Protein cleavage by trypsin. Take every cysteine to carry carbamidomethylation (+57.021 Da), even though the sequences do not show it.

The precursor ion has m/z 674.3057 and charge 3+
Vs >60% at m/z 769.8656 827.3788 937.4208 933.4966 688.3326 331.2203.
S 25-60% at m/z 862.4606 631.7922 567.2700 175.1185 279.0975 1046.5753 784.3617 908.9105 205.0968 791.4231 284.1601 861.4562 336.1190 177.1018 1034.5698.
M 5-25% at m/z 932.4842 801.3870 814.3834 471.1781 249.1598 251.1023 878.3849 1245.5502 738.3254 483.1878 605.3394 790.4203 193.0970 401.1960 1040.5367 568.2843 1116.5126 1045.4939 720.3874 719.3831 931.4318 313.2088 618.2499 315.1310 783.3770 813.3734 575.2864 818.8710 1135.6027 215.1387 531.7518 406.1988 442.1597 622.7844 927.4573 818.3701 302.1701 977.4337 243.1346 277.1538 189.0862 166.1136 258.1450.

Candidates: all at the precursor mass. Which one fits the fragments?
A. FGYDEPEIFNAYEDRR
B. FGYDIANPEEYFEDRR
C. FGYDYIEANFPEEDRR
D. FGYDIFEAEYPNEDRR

Answer: C

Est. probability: 99%
Fragment matches:
- 175.1185: y_1
- 331.2203: y_2
- 166.1136: y_2++
- 575.2864: y_4
- 801.3870: y_6
- 401.1960: y_6++
- 531.7518: y_8++
- 567.2700: y_9++
- 631.7922: y_10++
- 688.3326: y_11++
- 769.8656: y_12++
- 827.3788: y_13++
- 908.9105: y_14++
- 937.4208: y_15++
- 205.0968: b_2
- 483.1878: b_4
- 313.2088: y_2-H2O
- 783.3770: y_6-H2O
- 784.3617: y_6-NH3
- 931.4318: y_7-NH3
- 1116.5126: y_9-NH3
- 1245.5502: y_10-NH3
- 622.7844: y_10-H2O++
- 818.3701: y_13-H2O++
- 818.8710: y_13-NH3++
- 177.1018: a_2
- 215.1387: IE-CO internal
- 243.1346: IE internal
- 249.1598: YI-CO internal
- 251.1023: YD-CO internal
- 277.1538: YI internal
- 279.0975: YD internal
- 315.1310: EAN internal
- 336.1190: GYD internal
- 406.1988: YIE internal
- 442.1597: YDY internal
Probably co-isolated: TSILAAANPLYGR [z=2] - b_2 189.0862, b_3 302.1701, y_5 605.3394, y_6 719.3831, y_7 790.4203, y_8 861.4562